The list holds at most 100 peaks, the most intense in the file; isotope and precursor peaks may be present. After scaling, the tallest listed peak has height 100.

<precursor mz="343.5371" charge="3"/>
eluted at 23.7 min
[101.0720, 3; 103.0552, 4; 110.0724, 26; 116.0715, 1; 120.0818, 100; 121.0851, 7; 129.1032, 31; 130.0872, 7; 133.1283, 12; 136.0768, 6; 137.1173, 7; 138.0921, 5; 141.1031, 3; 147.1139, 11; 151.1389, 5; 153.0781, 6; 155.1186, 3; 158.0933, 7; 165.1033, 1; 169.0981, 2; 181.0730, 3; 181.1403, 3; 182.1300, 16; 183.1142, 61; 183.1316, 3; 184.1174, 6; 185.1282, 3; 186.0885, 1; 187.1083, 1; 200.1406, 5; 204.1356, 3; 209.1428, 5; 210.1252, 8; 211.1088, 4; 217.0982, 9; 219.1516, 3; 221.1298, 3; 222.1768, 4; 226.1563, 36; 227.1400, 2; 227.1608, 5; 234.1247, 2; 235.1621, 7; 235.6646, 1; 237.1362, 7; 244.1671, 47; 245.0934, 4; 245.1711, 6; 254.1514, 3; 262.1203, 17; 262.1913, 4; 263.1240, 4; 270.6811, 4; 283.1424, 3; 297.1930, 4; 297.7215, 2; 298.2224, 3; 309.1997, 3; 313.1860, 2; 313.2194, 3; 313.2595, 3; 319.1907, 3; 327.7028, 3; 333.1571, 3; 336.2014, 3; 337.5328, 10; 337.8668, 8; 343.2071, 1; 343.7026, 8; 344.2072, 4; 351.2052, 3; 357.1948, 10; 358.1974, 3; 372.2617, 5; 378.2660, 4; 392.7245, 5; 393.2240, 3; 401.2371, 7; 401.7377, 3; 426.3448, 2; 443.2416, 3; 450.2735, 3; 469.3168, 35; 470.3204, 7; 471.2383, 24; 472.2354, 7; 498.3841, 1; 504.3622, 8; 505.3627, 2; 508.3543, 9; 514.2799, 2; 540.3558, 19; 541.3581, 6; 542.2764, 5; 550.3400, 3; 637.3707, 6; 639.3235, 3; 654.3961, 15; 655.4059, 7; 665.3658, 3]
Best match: QVFNAPKPK (99%)
Precursor error: +7.8 ppm
Matched intensity: 62%
From protein: Probable RNA/DNA demethylase ALKBH6 (ALKBH6, Q3KRA9)
Position in protein: 41-49
Organism: Homo sapiens
Observed mass: 1027.589 Da
Order not fixed by the main ion series: Q1-V2
Assignments:
a1	101.0720
immonium F	120.0818
immonium F M+1	121.0851
y1-H2O	129.1032
y1-NH3	130.0872
AP-CO internal	141.1031
y1	147.1139
NA-CO internal	158.0933
AP internal	169.0981
NA internal	186.0885
a2	200.1406
b2-H2O	210.1252
b2-NH3	211.1088
y2-H2O	226.1563
y2-NH3	227.1400
y2-H2O M+1	227.1608
FN-CO internal	234.1247
y4²⁺	235.1621
y4²⁺ M+1	235.6646
y2	244.1671
y2 M+1	245.1711
FN internal	262.1203
FN internal M+1	263.1240
y5²⁺	270.6811
NAP internal	283.1424
APK internal	297.1930
y6-NH3²⁺	319.1907
y6²⁺	327.7028
FNA internal	333.1571
prec-H2O³⁺	337.5328
prec-H2O³⁺ M+1	337.8668
b3-H2O	357.1948
b3-H2O M+1	358.1974
y3	372.2617
y7-NH3²⁺	392.7245
y7-NH3²⁺ M+1	393.2240
y7²⁺	401.2371
y7²⁺ M+1	401.7377
y4	469.3168
y4 M+1	470.3204
b4-H2O	471.2383
y5	540.3558
y5 M+1	541.3581
b5-H2O	542.2764
y6-NH3	637.3707
b6-H2O	639.3235
y6	654.3961

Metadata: Origin (species): Homo sapiens. Protease used: trypsin. How were the ions fragmented? By HCD.